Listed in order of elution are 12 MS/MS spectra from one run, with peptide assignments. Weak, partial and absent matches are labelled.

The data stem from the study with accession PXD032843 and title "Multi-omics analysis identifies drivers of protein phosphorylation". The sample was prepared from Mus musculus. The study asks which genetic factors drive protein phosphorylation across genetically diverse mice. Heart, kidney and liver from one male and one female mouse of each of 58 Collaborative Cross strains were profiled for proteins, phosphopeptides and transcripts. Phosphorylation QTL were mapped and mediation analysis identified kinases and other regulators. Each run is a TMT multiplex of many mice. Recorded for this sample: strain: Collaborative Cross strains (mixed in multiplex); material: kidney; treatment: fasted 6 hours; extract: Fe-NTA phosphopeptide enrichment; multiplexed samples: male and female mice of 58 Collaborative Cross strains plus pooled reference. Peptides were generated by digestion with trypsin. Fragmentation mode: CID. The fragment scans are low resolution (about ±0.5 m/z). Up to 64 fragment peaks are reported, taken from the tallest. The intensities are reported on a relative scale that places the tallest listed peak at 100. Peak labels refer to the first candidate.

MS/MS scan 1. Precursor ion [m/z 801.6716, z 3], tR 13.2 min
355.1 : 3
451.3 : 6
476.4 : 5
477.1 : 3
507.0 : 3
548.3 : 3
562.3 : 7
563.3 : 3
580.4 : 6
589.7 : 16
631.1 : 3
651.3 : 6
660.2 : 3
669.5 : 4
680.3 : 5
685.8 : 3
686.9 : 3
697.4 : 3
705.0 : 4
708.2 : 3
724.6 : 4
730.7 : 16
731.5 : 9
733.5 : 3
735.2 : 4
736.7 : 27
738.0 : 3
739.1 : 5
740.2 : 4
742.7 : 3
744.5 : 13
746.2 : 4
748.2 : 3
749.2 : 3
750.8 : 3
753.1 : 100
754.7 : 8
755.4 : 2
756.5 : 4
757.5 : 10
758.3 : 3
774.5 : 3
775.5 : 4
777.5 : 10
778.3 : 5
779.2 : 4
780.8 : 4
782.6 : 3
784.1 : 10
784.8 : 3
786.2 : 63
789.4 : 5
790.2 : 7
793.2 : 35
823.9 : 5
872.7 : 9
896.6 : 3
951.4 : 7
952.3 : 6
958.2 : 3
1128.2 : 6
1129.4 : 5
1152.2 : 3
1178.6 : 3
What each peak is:
951.4 y8
589.7 y10²⁺
872.7 y14²⁺
660.2 b3
757.5 b4
562.3 b3-H3PO4
784.1 b11-H3PO4²⁺
563.3 b3-H3PO4 iso1
758.3 b4 iso1
ID: (tmtpro)-STS(ph)PC(cam)QT(ph)PEPDNEAHIR
ID confidence: 55%
Other candidates: (tmtpro)-S(ph)TSPC(cam)QT(ph)PEPDNEAHIR, probability 20%; (tmtpro)-ST(ph)SPC(cam)QT(ph)PEPDNEAHIR, probability 10%

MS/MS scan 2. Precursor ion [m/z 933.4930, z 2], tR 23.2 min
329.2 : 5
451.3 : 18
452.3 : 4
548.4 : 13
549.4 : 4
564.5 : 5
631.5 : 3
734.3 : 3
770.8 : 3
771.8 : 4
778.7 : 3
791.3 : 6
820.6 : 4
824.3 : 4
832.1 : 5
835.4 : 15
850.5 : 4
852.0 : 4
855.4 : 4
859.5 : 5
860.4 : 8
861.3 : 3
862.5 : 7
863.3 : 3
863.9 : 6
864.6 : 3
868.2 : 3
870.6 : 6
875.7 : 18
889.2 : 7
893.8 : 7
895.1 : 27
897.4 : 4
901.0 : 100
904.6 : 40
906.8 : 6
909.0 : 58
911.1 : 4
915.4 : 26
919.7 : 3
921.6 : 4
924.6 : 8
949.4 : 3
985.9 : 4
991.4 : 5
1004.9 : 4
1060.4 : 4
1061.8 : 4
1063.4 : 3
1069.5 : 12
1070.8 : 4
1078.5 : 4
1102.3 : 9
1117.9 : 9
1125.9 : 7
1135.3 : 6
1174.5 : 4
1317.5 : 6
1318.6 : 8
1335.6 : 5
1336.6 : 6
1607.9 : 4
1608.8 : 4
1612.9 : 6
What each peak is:
451.3 y1
820.6 y6
631.5 y9²⁺
734.3 b4
915.4 b5
1174.5 b8
897.4 b5-H2O
1317.5 b11-H3PO4
924.6 p-H2O²⁺
452.3 y1 iso1
ID: (tmtpro)-RGSET(ph)MAGAAVK(tmtpro)
ID confidence: 60%
Other candidates: (tmtpro)-RGS(ph)ETMAGAAVK(tmtpro), probability 30%

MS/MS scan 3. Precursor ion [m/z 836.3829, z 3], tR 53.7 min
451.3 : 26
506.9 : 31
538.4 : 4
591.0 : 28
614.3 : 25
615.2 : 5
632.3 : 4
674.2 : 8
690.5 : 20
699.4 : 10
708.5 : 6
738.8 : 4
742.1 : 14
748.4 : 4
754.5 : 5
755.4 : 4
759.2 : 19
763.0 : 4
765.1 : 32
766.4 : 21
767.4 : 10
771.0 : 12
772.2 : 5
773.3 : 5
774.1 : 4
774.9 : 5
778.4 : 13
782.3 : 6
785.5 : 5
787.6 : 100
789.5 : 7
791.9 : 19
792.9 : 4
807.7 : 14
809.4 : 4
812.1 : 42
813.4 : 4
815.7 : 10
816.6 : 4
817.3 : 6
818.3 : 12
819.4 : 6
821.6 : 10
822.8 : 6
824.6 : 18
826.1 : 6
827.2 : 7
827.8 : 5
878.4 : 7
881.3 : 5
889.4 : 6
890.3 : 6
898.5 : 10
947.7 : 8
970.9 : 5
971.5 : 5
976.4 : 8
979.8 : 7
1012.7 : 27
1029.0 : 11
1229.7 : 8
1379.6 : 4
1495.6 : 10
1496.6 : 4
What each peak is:
451.3 y1
614.3 y2
1012.7 y5
506.9 y5²⁺
591.0 y7²⁺
976.4 b6
1495.6 b11
947.7 b14²⁺
1029.0 b15²⁺
818.3 y12-H3PO4²⁺
878.4 b6-H3PO4
699.4 b11-H3PO4²⁺
898.5 b14-H3PO4²⁺ or y4-NH3
615.2 y2 iso1
1496.6 b11 iso1
ID: (tmtpro)-TT(ph)STSNPSS(ph)PAPDWYK(tmtpro)
ID confidence: 30%
Other candidates: (tmtpro)-T(ph)TSTSNPSS(ph)PAPDWYK(tmtpro), probability 20%; (tmtpro)-TTS(ph)TSNPSS(ph)PAPDWYK(tmtpro), probability 10%; (tmtpro)-TT(ph)STSNPS(ph)SPAPDWYK(tmtpro), probability 10%

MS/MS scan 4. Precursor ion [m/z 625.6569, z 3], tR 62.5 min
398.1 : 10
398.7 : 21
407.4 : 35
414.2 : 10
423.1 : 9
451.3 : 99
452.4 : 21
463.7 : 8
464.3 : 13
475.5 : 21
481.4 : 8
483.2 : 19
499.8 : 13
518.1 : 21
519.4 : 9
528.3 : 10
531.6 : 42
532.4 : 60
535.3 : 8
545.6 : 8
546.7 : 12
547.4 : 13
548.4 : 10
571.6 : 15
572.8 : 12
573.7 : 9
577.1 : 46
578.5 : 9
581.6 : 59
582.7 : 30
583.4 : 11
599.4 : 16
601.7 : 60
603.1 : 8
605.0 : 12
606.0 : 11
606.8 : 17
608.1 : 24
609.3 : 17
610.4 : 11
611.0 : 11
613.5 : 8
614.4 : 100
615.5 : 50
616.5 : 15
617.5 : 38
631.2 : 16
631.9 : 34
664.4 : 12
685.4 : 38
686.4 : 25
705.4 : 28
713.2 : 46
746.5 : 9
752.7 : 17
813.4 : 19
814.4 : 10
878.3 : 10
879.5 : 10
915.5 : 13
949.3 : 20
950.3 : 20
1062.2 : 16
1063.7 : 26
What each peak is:
451.3 y1
614.4 y2
685.4 y3
813.4 y4
407.4 y4²⁺
601.7 y8²⁺
878.3 b5
949.3 b6
531.6 b7²⁺
713.2 b10²⁺ or b4-H2O
452.4 y1 iso1
615.5 y2 iso1
814.4 y4 iso1
ID: (tmtpro)-SDS(ph)GFAIQAYK(tmtpro)
ID confidence: 75%
Other candidates: (tmtpro)-S(ph)DSGFAIQAYK(tmtpro), probability 25%

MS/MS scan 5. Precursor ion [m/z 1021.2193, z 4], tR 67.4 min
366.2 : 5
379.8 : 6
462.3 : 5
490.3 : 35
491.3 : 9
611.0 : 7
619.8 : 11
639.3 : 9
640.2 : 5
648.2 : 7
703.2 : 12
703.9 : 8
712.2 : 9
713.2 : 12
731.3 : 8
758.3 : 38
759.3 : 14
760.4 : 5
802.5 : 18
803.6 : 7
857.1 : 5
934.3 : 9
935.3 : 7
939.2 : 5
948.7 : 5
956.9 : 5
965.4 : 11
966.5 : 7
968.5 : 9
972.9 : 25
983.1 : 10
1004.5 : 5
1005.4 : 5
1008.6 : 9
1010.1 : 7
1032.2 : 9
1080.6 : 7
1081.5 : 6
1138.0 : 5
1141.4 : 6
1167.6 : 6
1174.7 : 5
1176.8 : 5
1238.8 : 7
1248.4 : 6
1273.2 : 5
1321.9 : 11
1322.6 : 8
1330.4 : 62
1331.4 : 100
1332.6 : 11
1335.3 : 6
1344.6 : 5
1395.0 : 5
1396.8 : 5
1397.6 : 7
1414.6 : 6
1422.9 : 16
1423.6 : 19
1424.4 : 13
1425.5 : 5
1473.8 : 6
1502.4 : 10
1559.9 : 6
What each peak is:
758.3 y6
379.8 y6²⁺
939.2 y7
1330.4 y25²⁺
1422.9 y27²⁺
490.3 b2
731.3 b5
802.5 b6
965.4 b7
1080.6 b8
619.8 b10²⁺
1423.6 b12
712.2 b12²⁺
1397.6 y13-H3PO4
1004.5 b18-H2O²⁺
462.3 a2
491.3 b2 iso1
759.3 y6 iso1
803.6 b6 iso1
966.5 b7 iso1
1081.5 b8 iso1
ID: (tmtpro)-GQPGSAYDGTGQPSAAYLSMSQGAVANANST(ph)PPPYER
ID confidence: 65%
Other candidates: (tmtpro)-GQPGSAYDGTGQPSAAYLSMSQGAVANANS(ph)TPPPYER, probability 20%

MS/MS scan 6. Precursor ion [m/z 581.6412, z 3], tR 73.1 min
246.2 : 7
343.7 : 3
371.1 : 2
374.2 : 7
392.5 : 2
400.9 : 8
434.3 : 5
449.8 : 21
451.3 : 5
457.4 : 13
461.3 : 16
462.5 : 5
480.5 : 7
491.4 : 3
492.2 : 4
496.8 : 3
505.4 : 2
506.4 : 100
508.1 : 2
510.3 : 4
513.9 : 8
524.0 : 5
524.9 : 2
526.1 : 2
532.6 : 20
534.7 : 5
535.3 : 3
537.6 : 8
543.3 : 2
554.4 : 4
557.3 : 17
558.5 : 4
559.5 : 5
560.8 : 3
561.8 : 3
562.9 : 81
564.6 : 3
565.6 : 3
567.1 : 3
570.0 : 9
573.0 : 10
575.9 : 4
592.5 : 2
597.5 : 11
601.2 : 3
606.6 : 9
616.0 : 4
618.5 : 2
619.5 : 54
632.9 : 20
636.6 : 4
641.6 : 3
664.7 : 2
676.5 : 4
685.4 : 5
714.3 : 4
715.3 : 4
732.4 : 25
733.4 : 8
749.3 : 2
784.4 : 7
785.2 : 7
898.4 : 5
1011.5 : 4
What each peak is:
246.2 y2
374.2 y3
461.3 y4
619.5 y6
732.4 y7
543.3 b2
784.4 b4
898.4 b5
449.8 b5²⁺
1011.5 b6
506.4 b6²⁺
562.9 b7²⁺
606.6 b8²⁺
685.4 b10²⁺
400.9 b5-H3PO4²⁺
457.4 b6-H3PO4²⁺
513.9 b7-H3PO4²⁺
557.3 b8-H3PO4²⁺
597.5 b8-H2O²⁺
632.9 b9-H2O²⁺
462.5 y4 iso1
733.4 y7 iso1
ID: (tmtpro)-AS(ph)LQNLLSASQAR
ID confidence: 99%

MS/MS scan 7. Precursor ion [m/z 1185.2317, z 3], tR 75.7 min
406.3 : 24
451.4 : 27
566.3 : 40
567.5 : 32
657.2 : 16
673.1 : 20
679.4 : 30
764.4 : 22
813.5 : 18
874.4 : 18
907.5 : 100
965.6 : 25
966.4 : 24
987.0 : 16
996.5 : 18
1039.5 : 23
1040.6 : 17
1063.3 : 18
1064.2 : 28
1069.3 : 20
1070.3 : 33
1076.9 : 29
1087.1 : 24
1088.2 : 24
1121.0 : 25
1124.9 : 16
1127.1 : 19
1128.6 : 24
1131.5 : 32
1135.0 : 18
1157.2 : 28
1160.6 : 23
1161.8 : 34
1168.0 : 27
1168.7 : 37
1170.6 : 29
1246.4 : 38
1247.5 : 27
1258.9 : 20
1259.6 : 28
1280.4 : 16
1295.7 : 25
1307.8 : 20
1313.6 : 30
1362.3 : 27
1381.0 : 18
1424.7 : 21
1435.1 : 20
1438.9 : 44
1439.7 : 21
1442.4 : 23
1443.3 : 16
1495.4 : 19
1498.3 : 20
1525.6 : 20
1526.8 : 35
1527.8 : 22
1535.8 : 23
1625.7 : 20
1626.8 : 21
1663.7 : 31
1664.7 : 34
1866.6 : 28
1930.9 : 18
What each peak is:
451.4 y1
566.3 y2
679.4 y3
1039.5 y6
1295.7 y8
1424.7 y9
1525.6 y10
764.4 b5
1131.5 b8
1246.4 b9
1442.4 b11
965.6 b16²⁺
1930.9 b17-H3PO4
966.4 b17-H3PO4²⁺
1121.0 b19-H2O²⁺
1439.7 y23²⁺ or y24-H3PO4²⁺
1040.6 y6 iso1
1247.5 b9 iso1
1443.3 b11 iso1
ID: (tmtpro)-GTDVSS(ph)AEDPVESTAVVTEQQDNMIDK(tmtpro)
ID confidence: 70%
Other candidates: (tmtpro)-GTDVS(ph)SAEDPVESTAVVTEQQDNMIDK(tmtpro), probability 20%; (tmtpro)-GT(ph)DVSSAEDPVESTAVVTEQQDNMIDK(tmtpro), probability 5%

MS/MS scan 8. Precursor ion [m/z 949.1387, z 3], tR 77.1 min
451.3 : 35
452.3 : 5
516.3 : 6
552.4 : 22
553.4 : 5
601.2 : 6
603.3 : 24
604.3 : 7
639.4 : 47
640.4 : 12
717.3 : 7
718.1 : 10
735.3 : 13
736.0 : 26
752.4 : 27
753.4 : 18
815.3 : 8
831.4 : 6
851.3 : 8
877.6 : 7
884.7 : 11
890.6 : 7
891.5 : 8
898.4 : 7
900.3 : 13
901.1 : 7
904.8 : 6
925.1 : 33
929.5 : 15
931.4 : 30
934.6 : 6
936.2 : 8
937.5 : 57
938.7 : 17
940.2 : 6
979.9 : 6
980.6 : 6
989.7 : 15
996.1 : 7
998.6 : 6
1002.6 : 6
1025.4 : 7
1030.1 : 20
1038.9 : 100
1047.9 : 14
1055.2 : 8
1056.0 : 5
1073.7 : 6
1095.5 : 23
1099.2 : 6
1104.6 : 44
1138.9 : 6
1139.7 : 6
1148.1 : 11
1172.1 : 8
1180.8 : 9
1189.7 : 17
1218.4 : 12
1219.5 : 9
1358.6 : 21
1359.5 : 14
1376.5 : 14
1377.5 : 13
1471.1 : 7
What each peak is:
451.3 y1
552.4 y2
639.4 y3
752.4 y4
929.5 y15²⁺
979.9 y16²⁺
1218.4 b9
1376.5 b11
1047.9 b18²⁺
934.6 y6-H2O
516.3 b3-H3PO4
890.6 b7-H3PO4
1358.6 b11-H2O
898.4 b16-H3PO4²⁺
1055.2 b19-H3PO4²⁺
735.3 y11²⁺ or y4-NH3
452.3 y1 iso1
553.4 y2 iso1
640.4 y3 iso1
1219.5 b9 iso1
1359.5 b11-H2O iso1
1377.5 b11 iso1
ID: (tmtpro)-AAS(ph)ADSTTEGTPTDGFTVLSTK(tmtpro)
ID confidence: 55%
Other candidates: (tmtpro)-AASADS(ph)TTEGTPTDGFTVLSTK(tmtpro), probability 25%; (tmtpro)-AASADST(ph)TEGTPTDGFTVLSTK(tmtpro), probability 5%

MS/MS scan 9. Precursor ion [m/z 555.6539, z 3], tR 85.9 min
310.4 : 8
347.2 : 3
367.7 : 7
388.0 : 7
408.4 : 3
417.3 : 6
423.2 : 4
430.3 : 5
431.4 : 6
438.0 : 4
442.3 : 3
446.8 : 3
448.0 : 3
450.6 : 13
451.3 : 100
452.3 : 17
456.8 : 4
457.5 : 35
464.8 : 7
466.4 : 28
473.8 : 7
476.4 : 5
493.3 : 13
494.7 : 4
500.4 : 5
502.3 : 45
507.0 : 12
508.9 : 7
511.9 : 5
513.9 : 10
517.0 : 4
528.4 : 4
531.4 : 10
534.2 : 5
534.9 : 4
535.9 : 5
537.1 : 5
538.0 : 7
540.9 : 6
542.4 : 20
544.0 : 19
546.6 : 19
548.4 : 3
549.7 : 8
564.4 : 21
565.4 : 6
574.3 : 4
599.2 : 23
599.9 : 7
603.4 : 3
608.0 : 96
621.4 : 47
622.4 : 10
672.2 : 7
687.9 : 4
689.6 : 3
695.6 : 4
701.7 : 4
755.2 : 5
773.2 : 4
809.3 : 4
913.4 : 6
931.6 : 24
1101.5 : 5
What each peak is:
451.3 y1
564.4 y2
621.4 y3
446.8 y6²⁺
672.2 b3
931.6 b6
466.4 b6²⁺
1101.5 b8
608.0 b9²⁺
603.4 y3-H2O
574.3 b3-H3PO4
417.3 b6-H3PO4²⁺
457.5 b6-H2O²⁺
473.8 b7-H3PO4²⁺
513.9 b7-H2O²⁺
502.3 b8-H3PO4²⁺
542.4 b8-H2O²⁺
599.2 b9-H2O²⁺
531.4 a2
549.7 p-H2O³⁺
452.3 y1 iso1
565.4 y2 iso1
622.4 y3 iso1
ID: (tmtpro)-SS(ph)ITSALGLK(tmtpro)
ID confidence: 65%
Other candidates: (tmtpro)-S(ph)SITSALGLK(tmtpro), probability 30%

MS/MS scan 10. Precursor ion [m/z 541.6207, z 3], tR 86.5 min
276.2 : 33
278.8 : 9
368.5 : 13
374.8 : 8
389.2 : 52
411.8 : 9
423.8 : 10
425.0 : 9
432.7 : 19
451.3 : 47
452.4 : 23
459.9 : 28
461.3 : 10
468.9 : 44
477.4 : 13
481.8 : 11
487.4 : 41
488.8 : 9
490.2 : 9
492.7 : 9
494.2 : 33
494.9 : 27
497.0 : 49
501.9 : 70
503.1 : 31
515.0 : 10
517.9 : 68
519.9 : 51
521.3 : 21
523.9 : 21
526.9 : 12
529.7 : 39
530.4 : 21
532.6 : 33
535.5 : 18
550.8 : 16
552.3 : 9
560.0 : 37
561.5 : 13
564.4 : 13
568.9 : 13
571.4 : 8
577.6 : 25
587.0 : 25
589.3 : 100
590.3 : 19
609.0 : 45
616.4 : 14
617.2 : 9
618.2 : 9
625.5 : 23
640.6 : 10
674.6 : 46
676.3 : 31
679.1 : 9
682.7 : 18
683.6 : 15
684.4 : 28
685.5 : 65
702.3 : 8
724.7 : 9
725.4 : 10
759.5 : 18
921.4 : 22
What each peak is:
276.2 y2
389.2 y3
589.3 y5
702.3 y6
759.5 y7
423.8 y8²⁺
921.4 b6
461.3 b6²⁺
517.9 b7²⁺
561.5 b8²⁺
674.6 b10²⁺
571.4 y5-H2O
468.9 b7-H3PO4²⁺
568.9 b9-H3PO4²⁺
609.0 b9-H2O²⁺
625.5 b10-H3PO4²⁺
590.3 y5 iso1
ID: (tmtpro)-ASS(ph)FSGISILTR
ID confidence: 45%
Other candidates: (tmtpro)-AS(ph)SFSGISILTR, probability 45%; (tmtpro)-ASSFS(ph)GISILTR, probability 10%

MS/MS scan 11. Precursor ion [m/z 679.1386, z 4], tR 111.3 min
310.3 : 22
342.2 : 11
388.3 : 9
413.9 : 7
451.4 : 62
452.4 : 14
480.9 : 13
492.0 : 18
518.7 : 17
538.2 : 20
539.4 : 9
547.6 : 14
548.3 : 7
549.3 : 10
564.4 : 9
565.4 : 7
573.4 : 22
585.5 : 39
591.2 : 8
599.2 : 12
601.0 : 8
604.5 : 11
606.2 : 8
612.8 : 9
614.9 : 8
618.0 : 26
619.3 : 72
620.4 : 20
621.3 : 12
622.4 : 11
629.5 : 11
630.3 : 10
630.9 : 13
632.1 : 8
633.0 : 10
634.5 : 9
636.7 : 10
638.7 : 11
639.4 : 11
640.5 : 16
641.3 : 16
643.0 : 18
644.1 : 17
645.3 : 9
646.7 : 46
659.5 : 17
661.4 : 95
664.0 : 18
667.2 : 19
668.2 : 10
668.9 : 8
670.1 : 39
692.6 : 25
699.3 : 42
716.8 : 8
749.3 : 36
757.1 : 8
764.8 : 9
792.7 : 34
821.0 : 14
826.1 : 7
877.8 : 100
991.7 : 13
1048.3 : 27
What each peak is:
451.4 y1
619.3 y3
310.3 y3²⁺
480.9 y6²⁺
659.5 y9²⁺
699.3 b8²⁺
764.8 b9²⁺
821.0 b10²⁺
877.8 b11²⁺
991.7 b13²⁺
1048.3 b14²⁺
452.4 y1 iso1
620.4 y3 iso1
ID: (tmtpro)-GSS(ph)PK(tmtpro)PPGMILPMIPAK(tmtpro)
ID confidence: 75%
Other candidates: (tmtpro)-GS(ph)SPK(tmtpro)PPGMILPMIPAK(tmtpro), probability 20%

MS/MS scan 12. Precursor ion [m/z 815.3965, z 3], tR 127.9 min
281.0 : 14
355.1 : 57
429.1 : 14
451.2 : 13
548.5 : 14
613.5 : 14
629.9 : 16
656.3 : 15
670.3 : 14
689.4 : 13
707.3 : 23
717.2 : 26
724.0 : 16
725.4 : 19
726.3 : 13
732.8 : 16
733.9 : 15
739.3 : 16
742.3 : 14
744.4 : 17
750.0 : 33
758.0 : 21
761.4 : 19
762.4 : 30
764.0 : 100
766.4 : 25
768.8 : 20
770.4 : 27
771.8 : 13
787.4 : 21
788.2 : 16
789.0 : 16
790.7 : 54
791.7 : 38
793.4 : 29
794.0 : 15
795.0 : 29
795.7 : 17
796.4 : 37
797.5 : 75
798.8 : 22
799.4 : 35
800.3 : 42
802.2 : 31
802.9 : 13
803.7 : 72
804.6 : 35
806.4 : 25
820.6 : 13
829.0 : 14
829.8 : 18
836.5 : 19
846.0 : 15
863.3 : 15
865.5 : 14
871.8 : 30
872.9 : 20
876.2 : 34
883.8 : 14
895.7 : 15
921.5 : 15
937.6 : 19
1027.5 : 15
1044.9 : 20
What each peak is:
787.4 y7
829.8 b12²⁺
689.4 y7-H3PO4
764.0 b11-H2O²⁺
ID: (tmtpro)-TIDIEPDIETLLSQQS(ph)GNS
ID confidence: 55%